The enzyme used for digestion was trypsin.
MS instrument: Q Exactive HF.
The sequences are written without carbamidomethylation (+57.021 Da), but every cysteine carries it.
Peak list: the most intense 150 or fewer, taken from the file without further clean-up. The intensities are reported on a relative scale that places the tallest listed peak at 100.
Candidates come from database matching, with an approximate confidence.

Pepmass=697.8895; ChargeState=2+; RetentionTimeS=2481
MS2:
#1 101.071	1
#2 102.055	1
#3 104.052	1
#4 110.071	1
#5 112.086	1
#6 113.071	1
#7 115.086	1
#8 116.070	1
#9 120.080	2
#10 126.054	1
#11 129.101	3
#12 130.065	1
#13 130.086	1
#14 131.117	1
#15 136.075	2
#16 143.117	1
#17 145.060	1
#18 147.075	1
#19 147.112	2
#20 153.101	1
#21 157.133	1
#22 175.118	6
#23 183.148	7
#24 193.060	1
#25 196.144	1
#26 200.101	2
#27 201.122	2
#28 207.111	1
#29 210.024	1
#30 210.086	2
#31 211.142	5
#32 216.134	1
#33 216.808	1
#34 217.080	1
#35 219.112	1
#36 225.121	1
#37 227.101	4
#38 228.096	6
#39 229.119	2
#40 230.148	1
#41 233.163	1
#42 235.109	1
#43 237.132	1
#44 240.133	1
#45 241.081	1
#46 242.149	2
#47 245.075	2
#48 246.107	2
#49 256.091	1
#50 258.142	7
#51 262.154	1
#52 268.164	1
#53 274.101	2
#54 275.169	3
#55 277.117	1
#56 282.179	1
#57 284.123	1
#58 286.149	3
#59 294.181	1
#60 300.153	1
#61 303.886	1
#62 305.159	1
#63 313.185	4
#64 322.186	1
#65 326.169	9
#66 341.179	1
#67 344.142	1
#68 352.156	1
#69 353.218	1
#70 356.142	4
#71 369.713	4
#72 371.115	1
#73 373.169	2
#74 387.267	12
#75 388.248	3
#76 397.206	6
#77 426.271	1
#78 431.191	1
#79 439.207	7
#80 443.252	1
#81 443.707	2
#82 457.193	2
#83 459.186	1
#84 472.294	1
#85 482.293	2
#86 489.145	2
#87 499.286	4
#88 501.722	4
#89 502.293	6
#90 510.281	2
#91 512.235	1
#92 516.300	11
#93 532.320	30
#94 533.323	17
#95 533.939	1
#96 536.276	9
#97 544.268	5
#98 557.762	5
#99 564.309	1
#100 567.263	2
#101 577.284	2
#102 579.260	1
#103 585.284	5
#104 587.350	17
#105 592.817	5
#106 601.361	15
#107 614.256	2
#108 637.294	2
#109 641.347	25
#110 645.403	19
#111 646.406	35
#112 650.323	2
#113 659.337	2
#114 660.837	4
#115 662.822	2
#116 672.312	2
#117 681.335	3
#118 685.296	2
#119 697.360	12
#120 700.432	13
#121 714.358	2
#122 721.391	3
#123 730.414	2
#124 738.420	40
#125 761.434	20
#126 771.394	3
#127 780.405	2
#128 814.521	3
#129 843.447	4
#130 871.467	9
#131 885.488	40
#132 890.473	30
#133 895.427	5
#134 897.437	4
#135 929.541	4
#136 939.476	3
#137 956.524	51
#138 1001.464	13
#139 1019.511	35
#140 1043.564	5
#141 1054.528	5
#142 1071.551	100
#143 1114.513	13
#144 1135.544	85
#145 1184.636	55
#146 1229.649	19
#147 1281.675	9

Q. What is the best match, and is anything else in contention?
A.
- LPIDAFHVDLVR (99%)

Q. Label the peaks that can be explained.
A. imm. H = 110.07, imm. R-NH3 = 112.09, imm. F = 120.08, y1 = 175.12, a2 = 183.15, internal-ID-CO = 201.12, b2 = 211.14, internal-AF = 219.11, internal-ID = 229.12, internal-HV = 237.13, internal-IDA = 300.15, internal-PID = 326.17, internal-HVD = 352.16, y6^2 = 369.71, y3 = 387.27, internal-PIDA = 397.21, y7^2 = 443.25, a5 = 482.29, y4 = 502.29, b5 = 510.28, y9^2 = 536.28, y10^2 = 592.82, y5 = 601.36, y11^2 = 641.35, internal-PIDAFH = 681.34, y6-NH3 = 721.39, y6 = 738.42, y7 = 885.49, y8 = 956.52, y9-NH3 = 1054.53, y9 = 1071.55, y10 = 1184.64, y11 = 1281.68

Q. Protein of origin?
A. 5-methyltetrahydropteroyltriglutamate--homocysteine S-methyltransferase (PPAR00522_LOCUS6265, A0A7S0UVU7, Polytomella parva), residues 268 to 279 (not unique: other genes encoding it, 1).

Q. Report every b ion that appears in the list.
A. b2 and b5.

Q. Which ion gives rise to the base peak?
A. m/z: 1071.551 | Ion: y9 | Description: the last 9 residues (DAFHVDLVR), charge 1+

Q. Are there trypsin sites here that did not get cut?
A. Zero.